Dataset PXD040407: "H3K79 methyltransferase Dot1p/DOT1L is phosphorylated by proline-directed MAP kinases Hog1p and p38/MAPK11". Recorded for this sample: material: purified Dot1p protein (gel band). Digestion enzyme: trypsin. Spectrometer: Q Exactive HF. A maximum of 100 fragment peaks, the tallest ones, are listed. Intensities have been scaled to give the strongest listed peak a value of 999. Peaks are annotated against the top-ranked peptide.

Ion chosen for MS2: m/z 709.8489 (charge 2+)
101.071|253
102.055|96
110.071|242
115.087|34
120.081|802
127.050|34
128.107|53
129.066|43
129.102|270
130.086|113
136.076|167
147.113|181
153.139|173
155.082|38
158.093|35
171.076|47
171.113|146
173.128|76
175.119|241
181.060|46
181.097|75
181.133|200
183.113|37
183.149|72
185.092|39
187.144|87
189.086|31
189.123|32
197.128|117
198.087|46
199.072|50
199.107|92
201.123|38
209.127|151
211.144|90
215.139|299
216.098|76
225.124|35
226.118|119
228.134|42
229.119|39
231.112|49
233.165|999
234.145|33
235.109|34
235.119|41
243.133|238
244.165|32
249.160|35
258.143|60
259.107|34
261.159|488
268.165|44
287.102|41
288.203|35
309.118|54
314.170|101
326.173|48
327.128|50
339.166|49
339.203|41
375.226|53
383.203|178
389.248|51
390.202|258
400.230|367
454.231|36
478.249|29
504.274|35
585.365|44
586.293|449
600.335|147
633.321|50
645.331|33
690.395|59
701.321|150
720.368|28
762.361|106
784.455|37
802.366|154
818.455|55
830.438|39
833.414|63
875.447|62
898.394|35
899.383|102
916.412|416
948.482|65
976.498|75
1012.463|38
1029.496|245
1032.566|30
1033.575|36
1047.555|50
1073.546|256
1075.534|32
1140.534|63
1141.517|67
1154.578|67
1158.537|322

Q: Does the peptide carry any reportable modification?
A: Nope.

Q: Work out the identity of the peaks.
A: 101.071 = imm Q, 102.055 = imm E, 120.081 = imm F, 158.093 = y1-NH3, 175.119 = y1, 198.087 = internal NT-H2O, 215.139 = internal IE-CO, 216.098 = internal NT, 225.124 = internal IE-H2O, 226.118 = internal PQ, 228.134 = internal IN, 233.165 = a2, 243.133 = internal IE, 261.159 = b2, 383.203 = y3-NH3, 390.202 = b3, 400.230 = y3, 586.293 = y5, 701.321 = y6, 802.366 = y7, 898.394 = y8-H2O, 899.383 = y8-NH3, 916.412 = y8, 1012.463 = y9-NH3, 1029.496 = y9, 1140.534 = y10-H2O, 1141.517 = y10-NH3, 1158.537 = y10

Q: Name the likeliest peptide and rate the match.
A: FIEINTDGEPQR (confidence 0.99)

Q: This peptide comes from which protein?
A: CCR4-Not complex 3'-5'-exoribonuclease subunit Ccr4 (CCR4, P31384), residues 473 to 484.

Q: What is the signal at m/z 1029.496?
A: That peak, m/z 1029.496, is y9: the last 9 residues (INTDGEPQR), charge 1+.

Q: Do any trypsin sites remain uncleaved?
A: Zero.

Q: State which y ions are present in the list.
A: y1, y3, y5, y6, y7, y8, y9 and y10.